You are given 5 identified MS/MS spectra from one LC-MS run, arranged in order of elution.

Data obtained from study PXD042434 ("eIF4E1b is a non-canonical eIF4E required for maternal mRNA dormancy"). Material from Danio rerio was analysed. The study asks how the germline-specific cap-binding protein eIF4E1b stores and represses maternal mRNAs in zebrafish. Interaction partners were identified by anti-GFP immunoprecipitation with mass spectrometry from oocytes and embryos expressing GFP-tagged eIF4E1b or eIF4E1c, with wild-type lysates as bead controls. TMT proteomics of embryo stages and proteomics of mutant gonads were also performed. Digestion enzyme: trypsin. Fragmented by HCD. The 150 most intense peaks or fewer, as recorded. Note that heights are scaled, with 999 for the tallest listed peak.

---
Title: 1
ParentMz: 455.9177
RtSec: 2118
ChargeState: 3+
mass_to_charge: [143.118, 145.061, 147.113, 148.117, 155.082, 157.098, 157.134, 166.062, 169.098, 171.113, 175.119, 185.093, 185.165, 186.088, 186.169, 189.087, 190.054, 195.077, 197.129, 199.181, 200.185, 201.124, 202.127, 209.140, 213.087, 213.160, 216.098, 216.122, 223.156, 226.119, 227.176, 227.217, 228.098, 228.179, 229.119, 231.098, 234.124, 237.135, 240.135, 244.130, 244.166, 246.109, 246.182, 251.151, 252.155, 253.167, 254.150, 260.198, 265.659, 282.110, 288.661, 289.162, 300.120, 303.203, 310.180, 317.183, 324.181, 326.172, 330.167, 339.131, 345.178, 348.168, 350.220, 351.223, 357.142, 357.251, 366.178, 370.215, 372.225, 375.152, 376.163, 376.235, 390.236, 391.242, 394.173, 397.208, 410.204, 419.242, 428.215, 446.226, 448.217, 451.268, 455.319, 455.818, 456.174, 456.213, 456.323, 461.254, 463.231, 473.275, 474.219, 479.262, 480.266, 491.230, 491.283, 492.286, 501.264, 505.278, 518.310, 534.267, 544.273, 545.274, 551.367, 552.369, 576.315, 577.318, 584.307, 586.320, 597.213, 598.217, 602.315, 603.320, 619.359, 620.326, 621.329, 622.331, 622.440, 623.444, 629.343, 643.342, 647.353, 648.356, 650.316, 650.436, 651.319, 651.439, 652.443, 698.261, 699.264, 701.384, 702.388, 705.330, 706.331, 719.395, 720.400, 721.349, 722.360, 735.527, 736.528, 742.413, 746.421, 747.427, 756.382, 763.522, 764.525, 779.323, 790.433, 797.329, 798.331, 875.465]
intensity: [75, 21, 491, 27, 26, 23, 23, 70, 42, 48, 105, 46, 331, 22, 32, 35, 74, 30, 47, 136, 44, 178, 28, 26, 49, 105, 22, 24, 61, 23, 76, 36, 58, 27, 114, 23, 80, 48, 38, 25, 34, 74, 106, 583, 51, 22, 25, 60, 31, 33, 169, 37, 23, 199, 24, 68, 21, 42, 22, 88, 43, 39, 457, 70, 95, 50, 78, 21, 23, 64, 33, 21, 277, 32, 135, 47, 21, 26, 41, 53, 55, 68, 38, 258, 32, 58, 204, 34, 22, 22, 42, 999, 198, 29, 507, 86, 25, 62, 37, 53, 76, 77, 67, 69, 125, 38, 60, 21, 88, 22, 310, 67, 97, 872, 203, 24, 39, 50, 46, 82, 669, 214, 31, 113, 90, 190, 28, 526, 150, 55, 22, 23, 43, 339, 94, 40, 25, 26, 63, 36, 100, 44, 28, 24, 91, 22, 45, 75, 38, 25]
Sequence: LHVEPAVETSGVK
Confidence: almost certain, 99%
Calculated monoisotopic mass: 1364.7300 Da
Error: +0.9 ppm
Protein: Filamin-A isoform X1 (flna, A0A8M3AYA1)
Location: 1158-1170
Peak labels:
int. AV-CO	143.118
int. SG	145.061
y1+	147.113
y1+ isotope	148.117
int. GV	157.098
int. PA	169.098
int. AV	171.113
int. TS	189.087
int. VE-CO	201.124
int. VE-CO isotope	202.127
int. HV-CO	209.140
int. ET-H2O	213.087
a2+	223.156
int. SGV-H2O	226.119
int. TSG-H2O	228.098
int. VE	229.119
int. ET	231.098
int. HV	237.135
b4++	240.135
int. SGV	244.130
int. TSG	246.109
y2+	246.182
b2+	251.151
b2+ isotope	252.155
b5++	288.661
b5++ isotope	289.162
y3+	303.203
b6++	324.181
int. VEP	326.172
int. VET	330.167
int. TSGV	345.178
int. HVE-H2O	348.168
b3+	350.220
b3+ isotope	351.223
int. HVE	366.178
y4-H2O+	372.225
int. ETSG	375.152
y4+	390.236
y4+ isotope	391.242
int. VEPA	397.208
a4+	451.268
b4-H2O+	461.254
int. HVEP	463.231
y5-H2O+	473.275
b4+	479.262
b4+ isotope	480.266
y5+	491.283
y5+ isotope	492.286
b5+	576.315
b5+ isotope	577.318
y6-H2O+	602.315
y6-H2O+ isotope	603.320
a6+	619.359
y6+	620.326
y6+ isotope	621.329
y6+ 2nd isotope	622.331
b6-H2O+	629.343
b6+	647.353
b6+ isotope	648.356
y7-H2O+	701.384
y7-H2O+ isotope	702.388
y7+	719.395
y7+ isotope	720.400
b7+	746.421
b7+ isotope	747.427
y8+	790.433
b8+	875.465

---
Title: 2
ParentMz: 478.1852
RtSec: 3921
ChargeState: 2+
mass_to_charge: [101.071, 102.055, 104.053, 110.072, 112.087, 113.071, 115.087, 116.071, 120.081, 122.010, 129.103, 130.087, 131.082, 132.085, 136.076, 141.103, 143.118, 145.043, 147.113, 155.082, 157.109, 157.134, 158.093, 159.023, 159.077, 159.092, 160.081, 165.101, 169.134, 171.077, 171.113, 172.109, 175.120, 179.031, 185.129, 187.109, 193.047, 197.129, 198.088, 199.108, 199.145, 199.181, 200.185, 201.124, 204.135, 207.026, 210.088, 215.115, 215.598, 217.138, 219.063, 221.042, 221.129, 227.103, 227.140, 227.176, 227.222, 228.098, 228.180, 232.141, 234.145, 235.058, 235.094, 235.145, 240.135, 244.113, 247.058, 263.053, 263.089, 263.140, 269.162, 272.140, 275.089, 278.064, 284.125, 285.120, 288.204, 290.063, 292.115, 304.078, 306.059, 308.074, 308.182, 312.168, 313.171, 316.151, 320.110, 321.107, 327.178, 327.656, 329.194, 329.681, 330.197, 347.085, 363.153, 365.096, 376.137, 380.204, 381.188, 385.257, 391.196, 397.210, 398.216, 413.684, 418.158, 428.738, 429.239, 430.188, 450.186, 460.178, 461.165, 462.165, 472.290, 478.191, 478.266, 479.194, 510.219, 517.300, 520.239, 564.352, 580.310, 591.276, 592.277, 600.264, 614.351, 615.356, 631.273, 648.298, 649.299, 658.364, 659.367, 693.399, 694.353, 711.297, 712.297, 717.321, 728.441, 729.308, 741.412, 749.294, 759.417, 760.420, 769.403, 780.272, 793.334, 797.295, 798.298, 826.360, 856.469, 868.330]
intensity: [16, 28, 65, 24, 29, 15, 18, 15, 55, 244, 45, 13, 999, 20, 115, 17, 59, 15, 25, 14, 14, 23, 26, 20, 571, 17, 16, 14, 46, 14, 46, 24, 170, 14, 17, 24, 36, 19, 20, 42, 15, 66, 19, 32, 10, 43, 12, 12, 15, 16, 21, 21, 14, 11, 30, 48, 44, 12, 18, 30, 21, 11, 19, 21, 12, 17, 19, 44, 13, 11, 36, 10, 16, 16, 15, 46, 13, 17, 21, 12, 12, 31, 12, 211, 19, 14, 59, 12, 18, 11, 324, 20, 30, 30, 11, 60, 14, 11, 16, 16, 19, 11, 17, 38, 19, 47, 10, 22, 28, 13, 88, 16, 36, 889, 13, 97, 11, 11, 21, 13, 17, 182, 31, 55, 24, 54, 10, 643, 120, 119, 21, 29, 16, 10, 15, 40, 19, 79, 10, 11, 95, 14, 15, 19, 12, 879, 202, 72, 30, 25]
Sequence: SAC[+45.9877]GIC[+45.9877]PGR
Confidence: highly likely, 90%
Protein: Large ribosomal subunit protein eL34 (rpl34, Q7ZWJ7)
Location: 44-52
Peak labels:
R-NH3 immonium	112.087
a2+	131.082
a2+ isotope	132.085
int. GI-CO	143.118
int. PG	155.082
y1-H2O+	157.109
y1-NH3+	158.093
b2+	159.077
b2+ isotope	160.081
int. GI	171.113
y1+	175.120
int. C[+45.9877]G-CO	179.031
int. AC[+45.9877]-CO	193.047
int. C[+45.9877]G	207.026
y2-NH3+	215.115
int. C[+45.9877]P-CO	219.063
int. AC[+45.9877]	221.042
y2+	232.141
int. IC[+45.9877]-CO	235.094
int. C[+45.9877]P	247.058
int. IC[+45.9877]	263.089
int. AC[+45.9877]G	278.064
b3-H2O+	290.063
int. C[+45.9877]PG	304.078
b3+	308.074
y3-NH3+	312.168
y3-NH3+ isotope	313.171
int. C[+45.9877]GI	320.110
y3+	329.194
y3+ isotope	330.197
b4-H2O+	347.085
b4+	365.096
y4-H2O+	460.178
y4-NH3+	461.165
y4-NH3+ isotope	462.165
y5+	591.276
y5+ isotope	592.277
y6-NH3+	631.273
y6+	648.298
y6+ isotope	649.299
y7-NH3+	780.272
y7+	797.295
y7+ isotope	798.298
y8+	868.330

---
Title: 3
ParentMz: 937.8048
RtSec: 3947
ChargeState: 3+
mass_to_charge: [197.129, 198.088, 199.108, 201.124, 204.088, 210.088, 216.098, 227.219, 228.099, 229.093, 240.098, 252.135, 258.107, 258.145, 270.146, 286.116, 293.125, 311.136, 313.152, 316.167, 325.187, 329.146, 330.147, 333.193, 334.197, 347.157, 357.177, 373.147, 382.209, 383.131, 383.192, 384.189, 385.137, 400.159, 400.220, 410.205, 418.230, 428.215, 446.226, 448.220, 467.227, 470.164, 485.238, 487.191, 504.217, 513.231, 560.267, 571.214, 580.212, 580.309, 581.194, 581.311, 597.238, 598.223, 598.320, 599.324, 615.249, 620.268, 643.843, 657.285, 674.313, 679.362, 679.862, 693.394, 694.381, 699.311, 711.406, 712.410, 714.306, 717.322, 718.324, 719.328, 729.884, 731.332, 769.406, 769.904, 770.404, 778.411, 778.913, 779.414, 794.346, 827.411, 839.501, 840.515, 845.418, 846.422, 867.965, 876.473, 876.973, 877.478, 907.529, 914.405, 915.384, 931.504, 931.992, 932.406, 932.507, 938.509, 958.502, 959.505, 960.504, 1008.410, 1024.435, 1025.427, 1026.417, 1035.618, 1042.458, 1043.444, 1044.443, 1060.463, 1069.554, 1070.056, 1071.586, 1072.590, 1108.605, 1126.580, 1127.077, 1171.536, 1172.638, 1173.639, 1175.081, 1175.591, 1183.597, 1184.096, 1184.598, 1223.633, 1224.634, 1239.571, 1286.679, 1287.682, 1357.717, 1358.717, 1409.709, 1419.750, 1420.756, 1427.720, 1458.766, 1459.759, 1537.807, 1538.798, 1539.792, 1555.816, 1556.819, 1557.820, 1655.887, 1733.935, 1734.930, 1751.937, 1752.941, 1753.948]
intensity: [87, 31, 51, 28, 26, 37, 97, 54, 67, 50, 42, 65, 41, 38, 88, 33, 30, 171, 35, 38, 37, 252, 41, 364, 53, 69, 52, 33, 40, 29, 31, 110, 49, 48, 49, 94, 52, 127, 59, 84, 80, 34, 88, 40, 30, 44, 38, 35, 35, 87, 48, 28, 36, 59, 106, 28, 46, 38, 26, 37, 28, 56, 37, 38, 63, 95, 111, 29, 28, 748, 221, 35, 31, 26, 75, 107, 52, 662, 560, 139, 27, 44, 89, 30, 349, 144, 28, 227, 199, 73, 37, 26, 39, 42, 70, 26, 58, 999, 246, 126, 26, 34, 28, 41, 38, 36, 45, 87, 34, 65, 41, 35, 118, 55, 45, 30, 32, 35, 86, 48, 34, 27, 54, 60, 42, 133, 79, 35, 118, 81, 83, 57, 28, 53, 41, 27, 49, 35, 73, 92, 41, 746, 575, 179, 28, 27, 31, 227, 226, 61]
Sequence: ASSTVNNGNSQPVPTANTIIKPGDDWK
Confidence: almost certain, 99%
Calculated monoisotopic mass: 2810.3835 Da
Error: +3.2 ppm
Protein: Probable ATP-dependent RNA helicase DDX6 (ddx6, A0AC58HUN9)
Location: 48-74
Peak labels:
int. PV	197.129
int. PT	199.108
int. TV	201.124
y3-NH3++	216.098
b3-H2O+	228.099
int. NN	229.093
int. PTA-H2O	252.135
int. PTA	270.146
int. NNG	286.116
int. SQP	313.152
y2-NH3+	316.167
int. QPV	325.187
b4-H2O+	329.146
b4-H2O+ isotope	330.147
y2+	333.193
y2+ isotope	334.197
b4+	347.157
int. NGNS	373.147
int. PTAN	384.189
int. PGDD	385.137
int. NNGN	400.159
int. ANTI	400.220
a5+	418.230
b5-H2O+	428.215
b5+	446.226
y3+	448.220
int. PTANT	485.238
b6+	560.267
int. PGDDW	571.214
int. PVPTAN	580.309
int. PVPTAN isotope	581.311
int. PTANTI	598.320
int. PTANTI isotope	599.324
y5+	620.268
y11++	643.843
b7-NH3+	657.285
b7+	674.313
y12++	679.362
y12++ isotope	679.862
y6-H2O+	699.311
b8-NH3+	714.306
y6+	717.322
y6+ isotope	718.324
y6+ 2nd isotope	719.328
y13++	729.884
b8+	731.332
y14-H2O++	769.406
y14-NH3++	769.904
y14-NH3++ isotope	770.404
y14++	778.411
y14++ isotope	778.913
y14++ 2nd isotope	779.414
y7-H2O+	827.411
y7+	845.418
y7+ isotope	846.422
y16-NH3++	867.965
y16++	876.473
y16++ isotope	876.973
y16++ 2nd isotope	877.478
b10-H2O+	914.405
b10-NH3+	915.384
y17-H2O++	931.504
y17-NH3++	931.992
b10+	932.406
y8+	958.502
y8+ isotope	959.505
y8+ 2nd isotope	960.504
b11-H2O+	1042.458
b11-NH3+	1043.444
b11-NH3+ isotope	1044.443
b11+	1060.463
y20++	1069.554
y20++ isotope	1070.056
y9+	1071.586
y9+ isotope	1072.590
y21++	1126.580
y21++ isotope	1127.077
y10+	1172.638
y10+ isotope	1173.639
y22-NH3++	1175.081
y22-NH3++ isotope	1175.591
y22++	1183.597
y22++ isotope	1184.096
y22++ 2nd isotope	1184.598
b13-NH3+	1239.571
y11+	1286.679
y11+ isotope	1287.682
y12+	1357.717
y12+ isotope	1358.717
y13+	1458.766
y13+ isotope	1459.759
y14-H2O+	1537.807
y14-NH3+	1538.798
y14-NH3+ isotope	1539.792
y14+	1555.816
y14+ isotope	1556.819
y14+ 2nd isotope	1557.820
y16-H2O+	1733.935
y16-H2O+ isotope	1734.930
y16+	1751.937
y16+ isotope	1752.941
y16+ 2nd isotope	1753.948

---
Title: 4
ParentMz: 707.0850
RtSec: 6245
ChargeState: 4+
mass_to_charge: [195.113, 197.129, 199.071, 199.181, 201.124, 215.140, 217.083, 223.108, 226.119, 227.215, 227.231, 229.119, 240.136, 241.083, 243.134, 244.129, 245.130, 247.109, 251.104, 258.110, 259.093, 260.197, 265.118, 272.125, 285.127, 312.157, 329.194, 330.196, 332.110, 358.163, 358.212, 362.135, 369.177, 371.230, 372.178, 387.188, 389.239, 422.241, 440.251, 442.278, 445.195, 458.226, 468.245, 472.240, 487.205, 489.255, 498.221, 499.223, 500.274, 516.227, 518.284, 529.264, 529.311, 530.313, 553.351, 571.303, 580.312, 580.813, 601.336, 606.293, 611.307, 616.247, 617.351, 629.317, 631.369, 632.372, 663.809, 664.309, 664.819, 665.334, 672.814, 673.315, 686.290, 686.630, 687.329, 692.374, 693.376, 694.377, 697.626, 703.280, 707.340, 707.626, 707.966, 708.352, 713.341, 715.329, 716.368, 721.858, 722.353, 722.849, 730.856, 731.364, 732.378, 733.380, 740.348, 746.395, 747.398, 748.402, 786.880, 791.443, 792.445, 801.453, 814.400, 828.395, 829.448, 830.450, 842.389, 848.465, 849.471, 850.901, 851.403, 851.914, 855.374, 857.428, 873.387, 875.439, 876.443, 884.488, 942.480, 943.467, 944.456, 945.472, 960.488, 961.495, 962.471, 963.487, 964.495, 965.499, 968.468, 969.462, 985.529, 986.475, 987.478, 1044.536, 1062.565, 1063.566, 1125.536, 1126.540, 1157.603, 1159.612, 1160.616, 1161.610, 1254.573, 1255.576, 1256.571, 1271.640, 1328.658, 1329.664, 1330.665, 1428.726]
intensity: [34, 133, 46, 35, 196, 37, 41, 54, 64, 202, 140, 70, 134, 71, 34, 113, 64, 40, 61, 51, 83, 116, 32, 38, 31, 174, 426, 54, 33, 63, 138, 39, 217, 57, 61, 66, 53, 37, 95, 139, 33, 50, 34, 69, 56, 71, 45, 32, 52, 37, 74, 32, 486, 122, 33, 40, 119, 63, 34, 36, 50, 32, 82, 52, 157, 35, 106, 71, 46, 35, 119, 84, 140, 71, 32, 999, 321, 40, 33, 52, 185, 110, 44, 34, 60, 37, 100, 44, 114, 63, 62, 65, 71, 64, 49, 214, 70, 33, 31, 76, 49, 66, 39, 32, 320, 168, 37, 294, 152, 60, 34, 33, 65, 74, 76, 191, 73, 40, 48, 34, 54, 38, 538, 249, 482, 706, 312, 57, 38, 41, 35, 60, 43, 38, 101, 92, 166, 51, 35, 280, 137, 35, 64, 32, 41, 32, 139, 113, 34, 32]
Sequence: EKEELEDLKDDVQEYSEDLEEIK
Confidence: almost certain, 99%
Calculated monoisotopic mass: 2824.3026 Da
Error: +2.9 ppm
Protein: Mitochondrial proton/calcium exchanger protein (letm1, Q1LY46)
Location: 580-602
Peak labels:
b2-H2O+	240.136
y2+	260.197
int. SED	332.110
int. LED	358.163
b3-H2O+	369.177
y3-H2O+	371.230
int. EEL	372.178
b3+	387.188
y3+	389.239
int. SEDL	445.195
int. KDDV	458.226
int. ELED	487.205
b4-H2O+	498.221
b4-H2O+ isotope	499.223
y4-H2O+	500.274
b4+	516.227
y4+	518.284
b10-H2O++	606.293
b5-H2O+	611.307
b5+	629.317
y5+	631.369
y5+ isotope	632.372
b11-H2O++	663.809
b11-H2O++ isotope	664.309
b11++	672.814
b11++ isotope	673.315
b12-H2O++	713.341
b12++	722.353
b12++ isotope	722.849
b6-H2O+	740.348
y6+	746.395
y6+ isotope	747.398
y6+ 2nd isotope	748.402
b14-NH3++	842.389
b14++	850.901
b14++ isotope	851.403
b7-H2O+	855.374
y7-H2O+	857.428
b7+	873.387
y7+	875.439
y7+ isotope	876.443
y8-H2O+	944.456
y8+	962.471
b8-H2O+	968.468
b8+	986.475
b8+ isotope	987.478
y9+	1125.536
y9+ isotope	1126.540
y10+	1254.573
y10+ isotope	1255.576
y10+ 2nd isotope	1256.571
Probable second peptide in the scan: DLDKPFLMPVDGVYSIPGR, charge 3, m/z 707.03; its peaks: b2+ 229.119, y3+ 329.194, y4+ 442.278, b4+ 472.240, y5+ 529.311, y6+ 692.374, b6+ 716.368, y7+ 791.443, b7+ 829.448, y8+ 848.465, b8+ 960.488, y9+ 963.487, y10+ 1062.565, y11+ 1159.612, b11+ 1271.640, b12+ 1328.658

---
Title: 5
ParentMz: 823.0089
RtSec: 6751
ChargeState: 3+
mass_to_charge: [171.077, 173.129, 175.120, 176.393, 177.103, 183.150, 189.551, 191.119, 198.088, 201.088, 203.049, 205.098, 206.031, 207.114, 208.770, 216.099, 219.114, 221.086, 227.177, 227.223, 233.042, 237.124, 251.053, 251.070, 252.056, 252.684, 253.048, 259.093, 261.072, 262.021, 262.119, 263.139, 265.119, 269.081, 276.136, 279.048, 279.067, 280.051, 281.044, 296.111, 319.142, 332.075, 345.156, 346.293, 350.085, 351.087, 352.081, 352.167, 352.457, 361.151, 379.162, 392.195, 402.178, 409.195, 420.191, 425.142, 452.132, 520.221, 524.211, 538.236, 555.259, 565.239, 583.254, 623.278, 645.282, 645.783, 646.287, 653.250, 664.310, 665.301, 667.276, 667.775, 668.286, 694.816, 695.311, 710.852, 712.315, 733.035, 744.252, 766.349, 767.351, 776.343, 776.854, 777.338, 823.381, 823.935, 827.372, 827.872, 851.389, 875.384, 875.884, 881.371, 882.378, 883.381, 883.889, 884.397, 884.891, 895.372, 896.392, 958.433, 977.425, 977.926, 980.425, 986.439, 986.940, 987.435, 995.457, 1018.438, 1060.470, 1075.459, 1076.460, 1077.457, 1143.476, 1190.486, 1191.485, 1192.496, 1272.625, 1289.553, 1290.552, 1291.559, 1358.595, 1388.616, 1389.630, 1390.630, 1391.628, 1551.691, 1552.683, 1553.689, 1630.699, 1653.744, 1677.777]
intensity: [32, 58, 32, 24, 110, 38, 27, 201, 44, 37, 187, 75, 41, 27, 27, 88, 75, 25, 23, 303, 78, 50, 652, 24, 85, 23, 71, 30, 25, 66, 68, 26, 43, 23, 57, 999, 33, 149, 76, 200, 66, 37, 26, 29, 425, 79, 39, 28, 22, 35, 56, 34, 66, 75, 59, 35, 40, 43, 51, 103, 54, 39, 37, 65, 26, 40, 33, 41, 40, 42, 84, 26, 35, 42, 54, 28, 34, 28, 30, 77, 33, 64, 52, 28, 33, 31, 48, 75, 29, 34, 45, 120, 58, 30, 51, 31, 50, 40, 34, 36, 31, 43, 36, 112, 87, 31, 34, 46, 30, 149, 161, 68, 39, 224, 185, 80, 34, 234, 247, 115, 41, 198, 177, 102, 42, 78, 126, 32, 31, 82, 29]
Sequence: C[+45.9877]EAFGFNTYVVDGHDVEELC[+45.9877]K
Confidence: highly likely, 90%
Protein: transketolase (tktb, Q6PHI8)
Location: 205-225
Peak labels:
int. AF-CO	191.119
int. NT-H2O	198.088
int. EA	201.088
y3++	205.098
int. NT	216.099
int. AF	219.114
int. TY-CO	237.124
a2+	251.053
a2+ isotope	252.056
int. EE	259.093
int. FN	262.119
int. YV	263.139
int. TY	265.119
int. AFG	276.136
b2+	279.048
b2+ isotope	280.051
y2+	296.111
int. GFN	319.142
b3-H2O+	332.075
b3+	350.085
b3+ isotope	351.087
int. FGF	352.167
int. NTY-H2O	361.151
int. NTY	379.162
y3+	409.195
int. GFNT	420.191
int. DGHD	425.142
y4-H2O+	520.221
y4+	538.236
y11++	645.282
y11++ isotope	645.783
y11++ 2nd isotope	646.287
y5+	667.276
y12++	694.816
y6+	766.349
y6+ isotope	767.351
y13++	776.343
y15-NH3++	875.384
y15-NH3++ isotope	875.884
y7+	881.371
y7+ isotope	882.378
y7+ 2nd isotope	883.381
y15++	883.889
y15++ isotope	884.397
y15++ 2nd isotope	884.891
y17-NH3++	977.425
y17-NH3++ isotope	977.926
y8+	1018.438
y9+	1075.459
y9+ isotope	1076.460
y9+ 2nd isotope	1077.457
y10+	1190.486
y10+ isotope	1191.485
y10+ 2nd isotope	1192.496
y11+	1289.553
y11+ isotope	1290.552
y11+ 2nd isotope	1291.559
y12+	1388.616
y12+ isotope	1389.630
y12+ 2nd isotope	1390.630
y12+ 3rd isotope	1391.628
y13+	1551.691
y13+ isotope	1552.683
y13+ 2nd isotope	1553.689